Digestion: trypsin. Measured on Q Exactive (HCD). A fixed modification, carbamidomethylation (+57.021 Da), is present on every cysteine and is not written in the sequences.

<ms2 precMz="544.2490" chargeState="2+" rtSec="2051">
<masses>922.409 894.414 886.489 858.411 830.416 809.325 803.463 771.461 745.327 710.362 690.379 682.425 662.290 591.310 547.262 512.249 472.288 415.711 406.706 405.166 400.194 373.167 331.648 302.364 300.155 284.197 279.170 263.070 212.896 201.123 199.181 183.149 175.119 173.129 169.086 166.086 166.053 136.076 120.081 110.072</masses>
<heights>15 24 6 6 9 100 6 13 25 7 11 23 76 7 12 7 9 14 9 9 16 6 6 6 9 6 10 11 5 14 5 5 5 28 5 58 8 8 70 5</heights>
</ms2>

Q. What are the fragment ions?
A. 166.086 -> y1, 279.170 -> y2, 400.194 -> b3, 547.262 -> b4, 662.290 -> b5, 331.648 -> b5^2, 809.325 -> b6, 405.166 -> b6^2, 922.409 -> b7, 745.327 -> b6-CH4SO, 858.411 -> b7-CH4SO, 894.414 -> a7, 512.249 -> precursor-CH4SO^2, 263.070 -> int DM[+15.9949], 120.081 -> imm(F)

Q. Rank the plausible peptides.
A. RQDFDM[+15.9949]IF
Reliability: 0.99

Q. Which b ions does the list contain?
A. b3, b4, b5, b6 and b7.

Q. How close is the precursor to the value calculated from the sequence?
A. The calculated value is m/z 544.2475, and the resulting error is +2.8 ppm.